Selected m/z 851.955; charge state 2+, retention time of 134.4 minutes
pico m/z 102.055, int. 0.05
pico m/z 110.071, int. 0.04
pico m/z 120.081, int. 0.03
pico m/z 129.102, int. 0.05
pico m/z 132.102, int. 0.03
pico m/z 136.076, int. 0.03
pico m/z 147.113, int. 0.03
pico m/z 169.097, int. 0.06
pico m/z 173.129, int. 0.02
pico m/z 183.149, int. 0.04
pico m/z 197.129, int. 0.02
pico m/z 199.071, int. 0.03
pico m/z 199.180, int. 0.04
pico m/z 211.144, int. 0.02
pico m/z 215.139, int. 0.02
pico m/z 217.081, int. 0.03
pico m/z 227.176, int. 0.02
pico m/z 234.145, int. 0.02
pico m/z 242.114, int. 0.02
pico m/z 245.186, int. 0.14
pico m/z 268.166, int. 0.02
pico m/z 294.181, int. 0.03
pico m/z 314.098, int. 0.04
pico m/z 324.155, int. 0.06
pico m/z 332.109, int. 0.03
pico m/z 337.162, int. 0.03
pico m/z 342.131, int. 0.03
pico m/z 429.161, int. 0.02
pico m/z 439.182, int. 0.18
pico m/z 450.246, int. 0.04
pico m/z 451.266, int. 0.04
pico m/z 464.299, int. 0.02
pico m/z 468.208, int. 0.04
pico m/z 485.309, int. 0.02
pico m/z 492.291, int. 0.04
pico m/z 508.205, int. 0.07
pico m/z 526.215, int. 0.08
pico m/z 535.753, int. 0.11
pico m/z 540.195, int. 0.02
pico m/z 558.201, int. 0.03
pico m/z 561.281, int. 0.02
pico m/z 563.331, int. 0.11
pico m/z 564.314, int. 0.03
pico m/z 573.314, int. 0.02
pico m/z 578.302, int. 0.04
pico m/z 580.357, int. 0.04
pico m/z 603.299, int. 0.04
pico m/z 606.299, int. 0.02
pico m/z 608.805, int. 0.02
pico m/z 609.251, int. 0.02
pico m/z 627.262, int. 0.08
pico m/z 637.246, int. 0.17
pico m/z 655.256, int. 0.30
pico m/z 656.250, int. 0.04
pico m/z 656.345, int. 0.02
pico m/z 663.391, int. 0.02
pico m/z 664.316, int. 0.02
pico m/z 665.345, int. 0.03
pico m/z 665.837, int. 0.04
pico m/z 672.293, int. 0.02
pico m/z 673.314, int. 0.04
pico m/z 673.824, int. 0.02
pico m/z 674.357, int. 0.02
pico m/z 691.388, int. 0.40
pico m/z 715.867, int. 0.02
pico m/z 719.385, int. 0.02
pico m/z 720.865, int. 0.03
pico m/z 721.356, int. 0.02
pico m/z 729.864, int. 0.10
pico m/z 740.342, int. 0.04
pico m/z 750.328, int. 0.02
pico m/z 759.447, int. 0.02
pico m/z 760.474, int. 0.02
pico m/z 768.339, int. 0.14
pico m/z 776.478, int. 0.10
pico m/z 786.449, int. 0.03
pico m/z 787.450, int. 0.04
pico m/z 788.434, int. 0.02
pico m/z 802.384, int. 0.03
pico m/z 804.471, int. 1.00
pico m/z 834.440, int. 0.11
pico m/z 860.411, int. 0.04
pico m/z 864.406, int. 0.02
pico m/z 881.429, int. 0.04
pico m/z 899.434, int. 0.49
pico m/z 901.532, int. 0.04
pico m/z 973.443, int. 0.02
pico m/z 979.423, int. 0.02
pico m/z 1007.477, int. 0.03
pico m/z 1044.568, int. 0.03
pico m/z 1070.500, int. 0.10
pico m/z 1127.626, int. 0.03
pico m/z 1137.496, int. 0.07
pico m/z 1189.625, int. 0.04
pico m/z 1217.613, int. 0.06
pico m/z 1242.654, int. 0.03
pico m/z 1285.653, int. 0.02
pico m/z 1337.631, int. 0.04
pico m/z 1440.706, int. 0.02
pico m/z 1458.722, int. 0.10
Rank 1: LIQHAQIPPEDSEII, very high
Formula: C76H123N19O25
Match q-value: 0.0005
From protein: Syntaxin-binding protein 1 (STXBP1, P61764)
Peak annotations: 102.055 immonium E, 110.071 immonium H, 132.102 y(1), 183.149 IP-CO internal, 199.071 SE-H2O internal, 199.180 a(2), 211.144 IP internal, 217.081 SE internal, 227.176 b(2), 245.186 y(2), 314.098 EDS-H2O internal, 324.155 PPE internal, 332.109 EDS internal, 337.162 QHA internal, 342.131 PED internal, 429.161 PEDS internal, 439.182 PPED internal, 450.246 IQHA internal, 451.266 b(8)^2+, 464.299 a(4), 492.291 b(4), 526.215 PPEDS internal, 558.201 PEDSE internal, 563.331 b(5), 564.314 b(10)^2+, 655.256 PPEDSE internal, 656.345 b(12)-H2O^2+, 663.391 a(6), 665.345 b(12)^2+, 665.837 y(12)-H2O^2+, 674.357 b(6)-NH3, 691.388 b(6), 720.865 b(13)-H2O^2+, 721.356 b(13)-NH3^2+, 729.864 b(13)^2+, 776.478 a(7), 787.450 b(7)-NH3, 802.384 y(7), 804.471 b(7), 881.429 y(8)-H2O, 899.434 y(8), 901.532 b(8), 1127.626 b(10), 1242.654 b(11), 1440.706 b(13)-H2O, 1458.722 b(13)

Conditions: The sample under study is from Homo sapiens. Recorded for this sample: material: brain; extract: sarkosyl-insoluble fraction; method: label-free LC-MS/MS, Q Exactive Plus. Digestion protease: trypsin. The spectra were recorded with HCD fragmentation.